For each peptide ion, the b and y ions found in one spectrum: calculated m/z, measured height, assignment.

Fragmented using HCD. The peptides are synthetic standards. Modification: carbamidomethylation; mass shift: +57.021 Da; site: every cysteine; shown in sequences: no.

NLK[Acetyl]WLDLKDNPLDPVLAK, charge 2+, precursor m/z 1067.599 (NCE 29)
147.113(8.0%) y1
218.150(16.0%) y2
228.134(6.0%) b2
331.234(26.0%) y3
398.240(81.0%) b3
527.355(100.0%) y5
584.319(21.0%) b4
642.382(8.0%) y6
661.888(3.0%) y12(2+)
697.403(9.0%) b5
804.425(4.0%) b13(2+)
812.430(10.0%) b6
852.519(14.0%) y8
868.983(6.0%) y15(2+)
925.514(2.0%) b7
954.035(16.0%) y16(2+)
966.562(11.0%) y9
1081.589(14.0%) y10
1168.636(9.0%) b9
1209.684(11.0%) y11
1282.679(10.0%) b10
1322.768(13.0%) y12
1437.795(16.0%) y13
1550.879(10.0%) y14
1607.843(26.0%) b13
1736.958(4.0%) y15

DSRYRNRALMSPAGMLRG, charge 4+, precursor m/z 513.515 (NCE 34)
316.830(6.5%) b7(3+)
345.224(19.4%) y3
351.192(41.9%) y7(2+)
359.167(6.5%) b3
378.204(6.5%) b9(3+)
421.884(12.9%) b10(3+)
450.895(41.9%) b11(3+)
476.265(19.4%) y4
483.246(22.6%) b12(3+)
506.925(29.0%) b13(3+)
525.932(12.9%) b14(3+)
533.286(100.0%) y5
566.802(3.2%) b9(2+)
604.324(58.1%) y6
632.322(6.5%) b10(2+)
659.340(3.2%) b17(3+)
675.838(6.5%) b11(2+)
701.376(25.8%) y7
788.408(12.9%) y8

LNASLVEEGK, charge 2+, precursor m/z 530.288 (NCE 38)
147.113(97.0%) y1
204.134(72.0%) y2
228.134(100.0%) b2
299.171(14.0%) b3
333.177(52.0%) y3
386.203(8.0%) b4
462.219(69.0%) y4
561.288(60.0%) y5
674.372(40.0%) y6
761.404(46.0%) y7
832.441(49.0%) y8
946.484(19.0%) y9